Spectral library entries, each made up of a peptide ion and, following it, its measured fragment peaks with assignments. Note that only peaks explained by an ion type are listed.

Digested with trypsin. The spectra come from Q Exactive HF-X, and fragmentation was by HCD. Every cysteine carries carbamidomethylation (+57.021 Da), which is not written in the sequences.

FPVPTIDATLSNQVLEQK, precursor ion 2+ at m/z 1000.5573
120.083 13 imm. F
147.115 10 y1
169.136 15 internal PV-CO
197.131 14 internal PV
199.112 12 internal PT
217.137 38 a2
245.132 100 b2
257.164 9 y2-H2O
258.148 16 y2-NH3
275.175 22 y2
294.185 10 internal PVP
344.202 46 b3
386.209 17 y3-H2O
404.220 19 y3
427.225 20 internal PTID
498.264 8 internal PTIDA
517.306 29 y4
616.378 9 y5
820.448 10 y15-NH3++
828.956 42 y15++
858.477 11 y7
945.512 29 y8
1058.599 15 y9
1124.607 11 b11-H2O
1159.648 17 y10
1230.685 17 y11
1345.714 27 y12
1656.903 44 y15
Confidence: 0.99

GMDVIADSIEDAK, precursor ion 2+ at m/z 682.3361
129.104 38 y1-H2O
130.088 30 y1-NH3
147.115 60 y1
161.077 26 a2
189.072 28 b2
201.126 66 y2-NH3
304.101 100 b3
375.176 35 a4
403.169 32 b4
462.225 14 y4
662.345 20 y6
777.373 26 y7
848.411 80 y8
961.497 66 y9
Confidence: 0.99

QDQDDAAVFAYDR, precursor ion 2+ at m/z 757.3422
101.073 36 a1
175.122 74 y1
244.096 37 b2
355.129 36 b3-NH3
524.254 44 y4
585.182 37 b5-NH3
656.224 35 b6-NH3
671.323 100 y5
748.337 94 prec-H2O++
770.395 64 y6
841.432 59 y7
912.471 50 y8
1027.499 36 y9
1142.526 39 y10
Confidence: 0.99